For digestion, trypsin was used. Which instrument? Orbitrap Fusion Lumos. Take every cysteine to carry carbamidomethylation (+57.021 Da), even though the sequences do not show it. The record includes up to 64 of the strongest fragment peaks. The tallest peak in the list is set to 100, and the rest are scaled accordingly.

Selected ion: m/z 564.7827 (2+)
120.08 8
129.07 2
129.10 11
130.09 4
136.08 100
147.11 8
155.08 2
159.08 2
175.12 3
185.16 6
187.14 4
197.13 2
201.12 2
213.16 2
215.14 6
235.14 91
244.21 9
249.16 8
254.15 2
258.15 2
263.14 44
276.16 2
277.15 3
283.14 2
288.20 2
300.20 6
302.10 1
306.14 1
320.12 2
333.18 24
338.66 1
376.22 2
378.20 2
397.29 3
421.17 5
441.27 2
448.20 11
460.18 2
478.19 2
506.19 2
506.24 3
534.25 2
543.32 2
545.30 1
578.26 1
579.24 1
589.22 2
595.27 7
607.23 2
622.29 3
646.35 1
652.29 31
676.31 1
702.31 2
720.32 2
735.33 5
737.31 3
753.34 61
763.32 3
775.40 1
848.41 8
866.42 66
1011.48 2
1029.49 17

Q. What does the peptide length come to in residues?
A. Peptide length = 10 residues.

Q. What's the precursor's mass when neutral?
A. Neutral mass = 2 × (m/z − 1.00728) = 1127.551 Da.

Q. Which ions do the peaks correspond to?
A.
136.08  imm(Y)
235.14  a2
866.42  y8
753.34  y7
263.14  b2
652.29  y6
333.18  y3
1029.49  y9
448.20  y4
129.10  y1-H2O
848.41  y8-H2O
147.11  y1
249.16  YL-CO internal
120.08  imm(F)
595.27  y5
215.14  LT internal
735.33  y7-H2O
421.17  TGFD internal
130.09  y1-NH3
187.14  LT-CO internal
277.15  YL internal
506.24  y9-H2O++
376.22  b3
1011.48  y9-H2O
258.15  y2-H2O
320.12  GFD internal
276.16  y2
378.20  YLT internal
159.08  TG internal
197.13  LT-H2O internal
302.10  DGE internal
306.14  TGF internal

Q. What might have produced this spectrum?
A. VYLTGFDGEK [near certain, 99%]

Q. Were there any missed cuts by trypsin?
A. Missed cleavages: none.

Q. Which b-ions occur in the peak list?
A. b2 and b3.